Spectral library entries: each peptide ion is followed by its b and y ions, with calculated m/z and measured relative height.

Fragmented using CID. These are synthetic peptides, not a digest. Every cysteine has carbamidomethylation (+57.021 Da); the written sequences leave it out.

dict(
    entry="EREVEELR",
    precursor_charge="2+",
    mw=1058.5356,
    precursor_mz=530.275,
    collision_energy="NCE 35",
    peak_list=[(175.119, 0.13, "y1"), (286.151, 0.04, "b2"), (288.203, 1.00, "y2"), (387.703, 0.02, "y6^2+"), (415.194, 0.09, "b3"), (417.246, 0.14, "y3"), (465.754, 0.14, "y7^2+"), (514.262, 0.05, "b4"), (546.288, 0.04, "y4"), (643.305, 0.22, "b5"), (645.357, 0.10, "y5"), (772.347, 0.95, "b6"), (774.399, 0.08, "y6"), (885.431, 0.14, "b7")]
)

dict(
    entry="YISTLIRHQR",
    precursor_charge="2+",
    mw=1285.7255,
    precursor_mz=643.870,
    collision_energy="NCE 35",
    peak_list=[(277.155, 0.32, "b2"), (303.178, 0.18, "y2"), (355.214, 0.03, "y5^2+"), (364.187, 0.08, "b3"), (411.756, 0.11, "y6^2+"), (424.255, 0.08, "b7^2+"), (440.236, 1.00, "y3"), (462.280, 0.13, "y7^2+"), (465.234, 0.08, "b4"), (505.796, 0.45, "y8^2+"), (556.814, 0.18, "b9^2+"), (562.338, 0.26, "y9^2+"), (578.318, 0.21, "b5"), (596.338, 0.26, "y4"), (691.403, 0.08, "b6"), (709.422, 0.13, "y5"), (822.506, 0.05, "y6"), (847.504, 0.66, "b7"), (923.553, 0.03, "y7"), (984.562, 0.37, "b8"), (1010.585, 0.16, "y8"), (1112.621, 0.92, "b9")]
)

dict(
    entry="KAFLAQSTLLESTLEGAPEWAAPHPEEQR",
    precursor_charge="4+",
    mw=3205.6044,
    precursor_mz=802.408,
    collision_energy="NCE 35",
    peak_list=[(398.191, 0.01, "y6^2+"), (460.292, 0.02, "b4"), (482.236, 0.04, "y8^2+"), (531.329, 0.03, "b5"), (537.321, 0.02, "b10^2+"), (601.843, 0.08, "b11^2+"), (606.292, 0.02, "y16^3+"), (610.794, 0.02, "y10^2+"), (639.974, 0.02, "y17^3+"), (645.359, 0.02, "b12^2+"), (658.315, 0.02, "y5"), (659.388, 0.04, "b6"), (668.985, 0.03, "y18^3+"), (675.315, 0.02, "y11^2+"), (695.882, 0.05, "b13^2+"), (711.999, 0.02, "y19^3+"), (723.842, 0.75, "y12^2+"), (746.420, 0.03, "b7"), (749.694, 0.02, "y20^3+"), (752.424, 0.16, "b14^2+"), (759.360, 0.28, "y13^2+"), (787.871, 1.00, "y14^2+"), (816.946, 0.04, "b15^2+"), (845.457, 0.11, "b16^2+"), (847.467, 0.03, "b8"), (852.392, 0.80, "y15^2+"), (880.975, 0.23, "b17^2+"), (882.790, 0.03, "b25^3+"), (892.427, 0.03, "y7"), (908.934, 0.29, "y16^2+"), (916.447, 0.01, "y25^3+"), (925.804, 0.01, "b26^3+"), (929.501, 0.02, "b18^2+"), (954.142, 0.02, "y26^3+"), (959.458, 0.05, "y17^2+"), (960.551, 0.05, "b9"), (963.464, 0.02, "y8"), (968.819, 0.01, "b27^3+"), (994.023, 0.03, "b19^2+"), (1002.974, 0.03, "y18^2+"), (1003.165, 0.06, "y27^3+"), (1011.505, 0.02, "b28^3+"), (1026.844, 0.03, "y28^3+"), (1067.495, 0.02, "y19^2+"), (1073.635, 0.04, "b10"), (1087.062, 0.01, "b20^2+"), (1122.581, 0.03, "b21^2+"), (1124.037, 0.02, "y20^2+"), (1202.678, 0.03, "b11")]
)

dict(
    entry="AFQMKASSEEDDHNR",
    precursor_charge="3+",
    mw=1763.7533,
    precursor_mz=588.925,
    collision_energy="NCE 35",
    peak_list=[(175.119, 0.03, "y1"), (213.614, 0.13, "y3^2+"), (219.113, 0.10, "b2"), (271.128, 0.08, "y4^2+"), (289.162, 0.09, "y2"), (328.641, 0.11, "y5^2+"), (347.171, 0.19, "b3"), (393.162, 0.14, "y6^2+"), (426.221, 0.16, "y3"), (457.684, 0.04, "y7^2+"), (478.212, 0.06, "b4"), (490.729, 0.02, "b9^2+"), (501.200, 0.09, "y8^2+"), (541.248, 0.16, "y4"), (544.716, 0.15, "y9^2+"), (555.250, 0.03, "b10^2+"), (580.234, 1.00, "y10^2+"), (606.307, 0.03, "b5"), (612.764, 0.01, "b11^2+"), (644.282, 0.47, "y11^2+"), (656.275, 0.22, "y5"), (670.277, 0.03, "b12^2+"), (677.344, 0.06, "b6"), (709.802, 0.99, "y12^2+"), (738.807, 0.11, "b13^2+"), (773.831, 0.80, "y13^2+"), (785.317, 0.16, "y6"), (795.828, 0.07, "b14^2+"), (847.365, 0.10, "y14^2+"), (851.408, 0.03, "b8"), (914.360, 0.03, "y7"), (980.451, 0.07, "b9"), (1001.392, 0.02, "y8"), (1088.424, 0.04, "y9"), (1109.493, 0.02, "b10"), (1159.461, 0.02, "y10"), (1224.520, 0.04, "b11"), (1339.547, 0.02, "b12")]
)

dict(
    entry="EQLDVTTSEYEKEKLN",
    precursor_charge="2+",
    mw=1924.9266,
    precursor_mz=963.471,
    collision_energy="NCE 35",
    peak_list=[(371.193, 0.03, "b3"), (374.240, 0.03, "y3"), (486.219, 0.03, "b4"), (503.282, 0.04, "y4"), (585.288, 0.05, "b5"), (631.377, 0.12, "y5"), (671.330, 0.01, "y11^2+"), (686.336, 0.02, "b6"), (712.333, 0.08, "b12^2+"), (720.864, 0.11, "y12^2+"), (760.420, 0.09, "y6"), (776.854, 0.02, "b13^2+"), (778.378, 0.06, "y13^2+"), (787.383, 0.02, "b7"), (834.920, 0.14, "y14^2+"), (840.902, 0.19, "b14^2+"), (874.415, 0.07, "b8"), (897.444, 1.00, "b15^2+"), (898.949, 0.10, "y15^2+"), (923.483, 0.14, "y7"), (1003.458, 0.03, "b9"), (1052.526, 0.07, "y8"), (1139.558, 0.16, "y9"), (1166.521, 0.03, "b10"), (1240.606, 0.15, "y10"), (1295.564, 0.07, "b11"), (1341.653, 0.29, "y11"), (1423.659, 0.10, "b12"), (1440.722, 0.10, "y12"), (1552.701, 0.11, "b13"), (1555.749, 0.06, "y13"), (1668.833, 0.02, "y14"), (1680.796, 0.02, "b14")]
)

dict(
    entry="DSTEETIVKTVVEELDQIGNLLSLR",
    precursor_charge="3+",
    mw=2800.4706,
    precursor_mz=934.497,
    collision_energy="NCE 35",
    peak_list=[(288.203, 0.02, "y2"), (375.235, 0.31, "y3"), (488.319, 0.10, "y4"), (601.403, 0.05, "y5"), (602.309, 0.02, "b11^2+"), (685.886, 0.02, "y12^2+"), (715.446, 0.12, "y6"), (716.364, 0.05, "b13^2+"), (772.468, 0.52, "y7"), (776.331, 0.01, "b7"), (780.886, 0.05, "b14^2+"), (799.941, 0.02, "y14^2+"), (837.428, 0.04, "b15^2+"), (849.475, 0.03, "y15^2+"), (875.399, 0.03, "b8"), (885.552, 0.11, "y8"), (894.941, 0.03, "b16^2+"), (899.999, 0.02, "y16^2+"), (958.970, 0.09, "b17^2+"), (964.047, 0.01, "y17^2+"), (1003.494, 0.01, "b9"), (1013.610, 0.07, "y9"), (1015.512, 0.41, "b18^2+"), (1044.023, 0.11, "b19^2+"), (1101.045, 0.07, "b20^2+"), (1104.542, 0.01, "b10"), (1128.637, 0.10, "y10"), (1157.587, 0.36, "b21^2+"), (1185.168, 0.02, "y21^2+"), (1203.610, 0.03, "b11"), (1214.129, 1.00, "b22^2+"), (1241.721, 0.03, "y11"), (1249.689, 0.04, "y22^2+"), (1257.645, 0.12, "b23^2+"), (1302.679, 0.05, "b12"), (1314.187, 0.17, "b24^2+"), (1370.764, 0.01, "y12"), (1431.721, 0.02, "b13")]
)

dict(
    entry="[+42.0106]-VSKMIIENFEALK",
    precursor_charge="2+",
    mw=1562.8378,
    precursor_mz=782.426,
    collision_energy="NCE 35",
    peak_list=[(260.197, 0.03, "y2"), (331.234, 0.08, "y3"), (357.213, 0.05, "b3"), (425.719, 0.06, "y7^2+"), (460.277, 0.16, "y4"), (488.254, 0.16, "b4"), (538.803, 0.04, "y9^2+"), (552.792, 0.02, "b9^2+"), (601.338, 0.22, "b5"), (607.345, 0.10, "y5"), (617.313, 0.02, "b10^2+"), (652.831, 0.03, "b11^2+"), (668.371, 0.25, "y11^2+"), (711.887, 0.49, "y12^2+"), (714.422, 0.13, "b6"), (721.388, 0.31, "y6"), (843.464, 0.04, "b7"), (850.430, 0.63, "y7"), (957.507, 0.04, "b8"), (963.515, 1.00, "y8"), (1076.599, 0.90, "y9"), (1104.576, 0.01, "b9"), (1207.639, 0.75, "y10"), (1233.618, 0.04, "b10"), (1304.656, 0.05, "b11"), (1335.734, 0.02, "y11"), (1417.740, 0.04, "b12"), (1422.766, 0.02, "y12")]
)

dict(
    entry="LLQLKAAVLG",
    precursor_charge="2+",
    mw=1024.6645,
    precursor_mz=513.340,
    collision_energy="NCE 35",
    peak_list=[(189.123, 0.21, "y2"), (227.175, 0.16, "b2"), (288.192, 0.09, "y3"), (355.234, 0.22, "b3"), (359.229, 0.02, "y4"), (369.747, 0.02, "b7^2+"), (400.255, 0.28, "y8^2+"), (419.281, 0.16, "b8^2+"), (430.266, 0.05, "y5"), (456.797, 0.07, "y9^2+"), (468.318, 0.29, "b4"), (475.823, 1.00, "b9^2+"), (558.361, 0.19, "y6"), (596.413, 0.14, "b5"), (667.450, 0.05, "b6"), (671.445, 0.28, "y7"), (738.487, 0.21, "b7"), (799.504, 0.50, "y8"), (837.556, 0.83, "b8")]
)

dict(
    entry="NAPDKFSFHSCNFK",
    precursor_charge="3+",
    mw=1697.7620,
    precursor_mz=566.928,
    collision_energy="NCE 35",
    peak_list=[(186.087, 0.03, "b2"), (396.677, 0.04, "y6^2+"), (522.749, 0.05, "b9^2+"), (526.262, 0.02, "b5"), (587.261, 0.03, "y9^2+"), (651.308, 0.08, "y10^2+"), (655.287, 0.08, "y5"), (703.301, 0.01, "b12^2+"), (708.822, 0.03, "y11^2+"), (757.348, 1.00, "y12^2+"), (776.836, 0.02, "b13^2+"), (792.346, 0.04, "y6"), (907.431, 0.01, "b8")]
)

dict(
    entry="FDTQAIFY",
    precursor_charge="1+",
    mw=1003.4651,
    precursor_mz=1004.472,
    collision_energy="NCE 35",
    peak_list=[(364.150, 0.03, "b3"), (492.209, 0.06, "b4"), (563.246, 0.21, "b5"), (641.329, 0.10, "y5"), (676.330, 0.97, "b6"), (742.377, 0.03, "y6"), (823.398, 1.00, "b7"), (857.404, 0.01, "y7")]
)

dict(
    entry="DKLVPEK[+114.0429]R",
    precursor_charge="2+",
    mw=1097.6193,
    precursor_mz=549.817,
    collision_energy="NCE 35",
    peak_list=[(175.119, 0.04, "y1"), (244.129, 0.06, "b2"), (322.180, 0.03, "y4^2+"), (341.692, 0.02, "b6^2+"), (357.213, 0.10, "b3"), (371.714, 0.03, "y5^2+"), (417.257, 0.11, "y2"), (428.256, 0.07, "y6^2+"), (456.282, 0.43, "b4"), (492.303, 0.18, "y7^2+"), (643.352, 1.00, "y4"), (682.377, 0.05, "b6"), (742.421, 0.31, "y5"), (855.505, 0.20, "y6")]
)

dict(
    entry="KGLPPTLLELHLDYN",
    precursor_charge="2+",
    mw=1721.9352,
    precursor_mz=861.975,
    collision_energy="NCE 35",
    peak_list=[(296.124, 0.02, "y2"), (299.208, 0.05, "b3"), (396.261, 0.02, "b4"), (524.235, 0.03, "y4"), (565.298, 0.08, "y9^2+"), (594.361, 0.02, "b6"), (600.361, 0.14, "b11^2+"), (615.822, 0.01, "y10^2+"), (656.903, 0.15, "b12^2+"), (661.294, 0.11, "y5"), (707.445, 0.09, "b7"), (712.875, 0.17, "y12^2+"), (714.417, 1.00, "b13^2+"), (769.417, 0.04, "y13^2+"), (774.378, 0.16, "y6"), (795.948, 0.93, "b14^2+"), (797.927, 0.07, "y14^2+"), (820.529, 0.08, "b8"), (903.421, 0.05, "y7"), (949.572, 0.17, "b9"), (1016.505, 0.07, "y8"), (1062.656, 0.21, "b10"), (1129.589, 0.08, "y9"), (1199.715, 0.15, "b11"), (1312.799, 0.05, "b12"), (1327.689, 0.04, "y11"), (1424.742, 0.20, "y12"), (1427.826, 0.02, "b13"), (1594.848, 0.02, "y14")]
)

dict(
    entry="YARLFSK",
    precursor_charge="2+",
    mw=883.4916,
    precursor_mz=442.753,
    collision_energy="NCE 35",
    peak_list=[(147.113, 0.18, "y1"), (234.145, 0.30, "y2"), (235.108, 0.10, "b2"), (325.703, 0.02, "y5^2+"), (326.184, 0.02, "b5^2+"), (361.221, 0.14, "y6^2+"), (369.700, 0.03, "b6^2+"), (381.213, 0.11, "y3"), (391.209, 0.21, "b3"), (494.297, 0.10, "y4"), (504.293, 0.16, "b4"), (650.398, 0.18, "y5"), (651.361, 1.00, "b5"), (721.436, 0.24, "y6"), (738.393, 0.91, "b6")]
)